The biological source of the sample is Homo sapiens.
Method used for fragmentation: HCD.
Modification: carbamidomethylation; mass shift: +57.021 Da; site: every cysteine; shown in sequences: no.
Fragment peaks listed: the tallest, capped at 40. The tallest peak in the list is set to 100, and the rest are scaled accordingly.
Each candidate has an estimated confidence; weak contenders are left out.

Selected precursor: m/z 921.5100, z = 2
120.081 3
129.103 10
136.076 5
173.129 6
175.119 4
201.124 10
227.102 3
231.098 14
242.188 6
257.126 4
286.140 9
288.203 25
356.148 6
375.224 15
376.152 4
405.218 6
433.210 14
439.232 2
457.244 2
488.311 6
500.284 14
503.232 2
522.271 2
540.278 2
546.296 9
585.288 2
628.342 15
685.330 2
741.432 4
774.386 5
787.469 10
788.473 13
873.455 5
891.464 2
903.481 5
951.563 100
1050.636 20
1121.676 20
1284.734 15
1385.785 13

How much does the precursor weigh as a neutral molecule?
Taking the proton mass 1.00728 off the m/z and then multiplying by 2 gives 1841.005 Da.

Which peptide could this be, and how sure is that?
SLAGQTYAVPLIQPDLR (confidence 99%)

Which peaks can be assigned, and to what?
y8: 951.563
y2: 288.203
y10: 1121.676
y9: 1050.636
y11: 1284.734
y5: 628.342
y4: 500.284
y12: 1385.785
b2: 201.124
a2: 173.129
immonium Y: 136.076
b9-H2O: 873.455
b8-H2O: 774.386
y6: 741.432
internal AGQ: 257.126
y1: 175.119
b5-H2O: 439.232
b9: 891.464
b6-H2O: 540.278
b5: 457.244

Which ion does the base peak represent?
For m/z 951.563, the assignment is y8: the last 8 residues (PLIQPDLR), charge 1+.

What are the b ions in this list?
b2, b5 and b9.

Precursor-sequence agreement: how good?
Error +0.4 ppm vs. calculated m/z 921.5096.

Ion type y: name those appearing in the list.
y1, y2, y4, y5, y6, y8, y9, y10, y11 and y12.